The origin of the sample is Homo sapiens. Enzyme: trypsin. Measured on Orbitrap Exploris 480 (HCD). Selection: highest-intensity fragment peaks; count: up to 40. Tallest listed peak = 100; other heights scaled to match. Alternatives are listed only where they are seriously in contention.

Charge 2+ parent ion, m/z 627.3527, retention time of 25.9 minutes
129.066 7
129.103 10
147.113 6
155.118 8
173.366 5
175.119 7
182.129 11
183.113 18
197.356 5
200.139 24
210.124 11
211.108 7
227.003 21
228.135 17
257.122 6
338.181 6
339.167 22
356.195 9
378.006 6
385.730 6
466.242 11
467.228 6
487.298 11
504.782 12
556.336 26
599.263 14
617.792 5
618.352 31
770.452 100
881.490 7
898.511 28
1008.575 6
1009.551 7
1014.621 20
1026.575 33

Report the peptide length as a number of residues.
A total of 11 residues.

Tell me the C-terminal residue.
Arginine, symbol R.

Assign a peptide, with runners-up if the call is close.
QVQQPSVAQLR
Estimated probability: 99%

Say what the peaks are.
175.119 y(1), 200.139 a(2), 210.124 b(2)-H2O, 211.108 b(2)-NH3, 228.135 b(2), 338.181 b(3)-H2O, 339.167 b(3)-NH3, 356.195 b(3), 385.730 y(7) 2+, 466.242 b(4)-H2O, 467.228 b(4)-NH3, 487.298 y(4), 504.782 y(9)-H2O 2+, 618.352 precursor-H2O 2+, 770.452 y(7), 881.490 y(8)-NH3, 898.511 y(8), 1009.551 y(9)-NH3, 1026.575 y(9)

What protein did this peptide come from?
Pre-mRNA-splicing regulator WTAP (WTAP, Q15007), residues 99 to 109.

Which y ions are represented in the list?
y1, y4, y7, y8 and y9.

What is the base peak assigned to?
m/z 770.452: y(7), the last 7 residues (PSVAQLR), charge 1+.

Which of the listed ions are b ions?
b2 and b3.